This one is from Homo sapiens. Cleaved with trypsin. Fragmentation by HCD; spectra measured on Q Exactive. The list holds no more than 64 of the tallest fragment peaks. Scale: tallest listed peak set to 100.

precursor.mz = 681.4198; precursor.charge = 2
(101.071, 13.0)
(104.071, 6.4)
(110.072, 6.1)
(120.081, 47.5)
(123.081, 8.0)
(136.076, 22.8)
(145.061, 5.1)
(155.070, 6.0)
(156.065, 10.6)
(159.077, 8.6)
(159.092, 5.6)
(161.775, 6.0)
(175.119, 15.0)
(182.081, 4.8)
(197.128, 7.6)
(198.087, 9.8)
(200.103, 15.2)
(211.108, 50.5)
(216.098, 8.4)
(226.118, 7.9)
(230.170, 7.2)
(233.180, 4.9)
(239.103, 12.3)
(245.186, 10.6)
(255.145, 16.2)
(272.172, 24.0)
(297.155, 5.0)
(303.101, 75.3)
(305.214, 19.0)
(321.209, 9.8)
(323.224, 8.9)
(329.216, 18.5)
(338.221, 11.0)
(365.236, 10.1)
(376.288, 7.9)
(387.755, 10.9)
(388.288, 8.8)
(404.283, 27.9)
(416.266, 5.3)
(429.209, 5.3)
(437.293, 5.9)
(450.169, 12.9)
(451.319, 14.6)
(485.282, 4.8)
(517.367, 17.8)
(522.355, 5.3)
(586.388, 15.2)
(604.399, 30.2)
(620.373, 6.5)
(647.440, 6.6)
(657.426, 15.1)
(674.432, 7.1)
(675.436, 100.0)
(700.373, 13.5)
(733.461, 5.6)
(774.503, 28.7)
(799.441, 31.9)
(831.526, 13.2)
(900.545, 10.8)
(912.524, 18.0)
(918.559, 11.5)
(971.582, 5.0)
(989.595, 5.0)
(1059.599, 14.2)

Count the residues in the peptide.
Its length is 11 residues.

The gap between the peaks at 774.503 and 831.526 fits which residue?
The spacing comes out at 57.023. That corresponds to glycine (G), residue mass 57.021.

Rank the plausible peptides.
{"[TMTpro]-VLSAVGSAQLL": 0.99}

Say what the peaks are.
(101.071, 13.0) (Imm-Q)
(104.071, 6.4) (?)
(110.072, 6.1) (?)
(120.081, 47.5) (?)
(123.081, 8.0) (?)
(136.076, 22.8) (?)
(145.061, 5.1) (?)
(155.070, 6.0) (?)
(156.065, 10.6) (?)
(159.077, 8.6) (?)
(159.092, 5.6) (?)
(161.775, 6.0) (?)
(175.119, 15.0) (?)
(182.081, 4.8) (?)
(197.128, 7.6) (?)
(198.087, 9.8) (internal-GSA-18)
(200.103, 15.2) (?)
(211.108, 50.5) (?)
(216.098, 8.4) (internal-GSA)
(226.118, 7.9) (?)
(230.170, 7.2) (?)
(233.180, 4.9) (?)
(239.103, 12.3) (?)
(245.186, 10.6) (y2)
(255.145, 16.2) (?)
(272.172, 24.0) (?)
(297.155, 5.0) (?)
(303.101, 75.3) (?)
(305.214, 19.0) (tag ion)
(321.209, 9.8) (?)
(323.224, 8.9) (?)
(329.216, 18.5) (?)
(338.221, 11.0) (?)
(365.236, 10.1) (?)
(376.288, 7.9) (a1)
(387.755, 10.9) (?)
(388.288, 8.8) (?)
(404.283, 27.9) (b1)
(416.266, 5.3) (?)
(429.209, 5.3) (?)
(437.293, 5.9) (?)
(450.169, 12.9) (?)
(451.319, 14.6) (?)
(485.282, 4.8) (?)
(517.367, 17.8) (b2)
(522.355, 5.3) (?)
(586.388, 15.2) (b3-18)
(604.399, 30.2) (b3)
(620.373, 6.5) (?)
(647.440, 6.6) (a4)
(657.426, 15.1) (b4-18)
(674.432, 7.1) (?)
(675.436, 100.0) (b4)
(700.373, 13.5) (?)
(733.461, 5.6) (?)
(774.503, 28.7) (b5)
(799.441, 31.9) (?)
(831.526, 13.2) (b6)
(900.545, 10.8) (b7-18)
(912.524, 18.0) (?)
(918.559, 11.5) (b7)
(971.582, 5.0) (b8-18)
(989.595, 5.0) (b8)
(1059.599, 14.2) (?)

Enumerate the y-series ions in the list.
y2.

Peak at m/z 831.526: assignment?
The peak at m/z 831.526 comes from b6, that is, the first 6 residues (VLSAVG), charge 1+.